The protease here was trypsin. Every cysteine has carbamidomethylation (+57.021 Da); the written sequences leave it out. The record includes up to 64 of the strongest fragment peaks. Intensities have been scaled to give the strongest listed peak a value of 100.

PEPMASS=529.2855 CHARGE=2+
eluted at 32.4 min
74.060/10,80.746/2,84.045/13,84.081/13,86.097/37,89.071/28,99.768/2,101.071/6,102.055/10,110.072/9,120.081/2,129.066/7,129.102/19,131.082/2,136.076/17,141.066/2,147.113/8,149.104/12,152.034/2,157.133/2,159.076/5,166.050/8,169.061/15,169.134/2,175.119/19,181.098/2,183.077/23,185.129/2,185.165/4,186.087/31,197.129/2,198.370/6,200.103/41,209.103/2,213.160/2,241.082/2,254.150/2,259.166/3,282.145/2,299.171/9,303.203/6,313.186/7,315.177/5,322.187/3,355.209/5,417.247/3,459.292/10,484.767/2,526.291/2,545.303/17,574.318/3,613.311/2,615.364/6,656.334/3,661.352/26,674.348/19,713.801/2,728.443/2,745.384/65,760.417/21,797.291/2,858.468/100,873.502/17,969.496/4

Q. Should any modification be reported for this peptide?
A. None to report.

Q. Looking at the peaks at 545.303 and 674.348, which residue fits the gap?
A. A difference of 129.045 is observed; it matches glutamate (E), residue mass 129.043.

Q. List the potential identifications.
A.
#1 AQLAEQLER, 99%

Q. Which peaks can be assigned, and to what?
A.
- imm(E-H2O), 84.045
- imm(L/I), 86.097
- imm(Q), 101.071
- imm(E), 102.055
- int. LA-CO, 157.133
- y1, 175.119
- b2-NH3, 183.077
- int. LA, 185.129
- b2, 200.103
- b3, 313.186
- y3, 417.247
- y8-H2O++, 484.767
- y4, 545.303
- y5-H2O, 656.334
- y5, 674.348
- y6, 745.384
- y7, 858.468
- y8-NH3, 969.496

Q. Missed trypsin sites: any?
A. Missed sites: 0.